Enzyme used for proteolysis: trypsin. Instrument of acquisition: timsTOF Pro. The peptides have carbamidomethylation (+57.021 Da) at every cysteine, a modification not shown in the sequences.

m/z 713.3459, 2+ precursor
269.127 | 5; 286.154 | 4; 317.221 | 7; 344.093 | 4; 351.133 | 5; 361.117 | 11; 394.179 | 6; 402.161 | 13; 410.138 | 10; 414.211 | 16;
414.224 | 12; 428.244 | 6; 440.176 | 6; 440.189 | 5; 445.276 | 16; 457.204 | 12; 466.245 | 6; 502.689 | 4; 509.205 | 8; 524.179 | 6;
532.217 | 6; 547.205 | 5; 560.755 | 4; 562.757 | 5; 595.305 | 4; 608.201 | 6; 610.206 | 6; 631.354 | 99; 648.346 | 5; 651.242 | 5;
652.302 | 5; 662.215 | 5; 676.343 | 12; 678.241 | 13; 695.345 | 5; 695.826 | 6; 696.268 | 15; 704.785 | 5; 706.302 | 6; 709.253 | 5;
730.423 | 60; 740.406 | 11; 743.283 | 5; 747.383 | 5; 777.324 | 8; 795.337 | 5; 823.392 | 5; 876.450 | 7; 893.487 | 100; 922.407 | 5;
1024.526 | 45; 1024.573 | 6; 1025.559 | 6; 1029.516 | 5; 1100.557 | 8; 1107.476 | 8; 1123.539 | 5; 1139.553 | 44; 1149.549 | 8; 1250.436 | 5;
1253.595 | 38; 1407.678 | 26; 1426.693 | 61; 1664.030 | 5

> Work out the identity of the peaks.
{"b3-H2O+": 269.127, "internal VW": 286.154, "y3+": 317.221, "internal NDM": 361.117, "internal MYV": 394.179, "b4+": 402.161, "internal DMY": 410.138, "internal VWQ": 414.211, "y4+": 445.276, "internal DMYV": 509.205, "internal NDMY": 524.179, "y5+": 631.354, "b6+": 696.268, "y6+": 730.423, "b7-H2O+": 777.324, "b7+": 795.337, "y7+": 893.487, "y8+": 1024.526, "y9+": 1139.553, "y10+": 1253.595}

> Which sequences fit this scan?
1) ATNDMYVWQVAK	high, 99%

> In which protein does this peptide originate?
Cystatin-like (LOC115201725, A0A674EP68, Salmo trutta), residues 52 to 63.

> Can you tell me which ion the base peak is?
Peak at m/z 893.487, assigned y7+: the last 7 residues (YVWQVAK), charge 1+.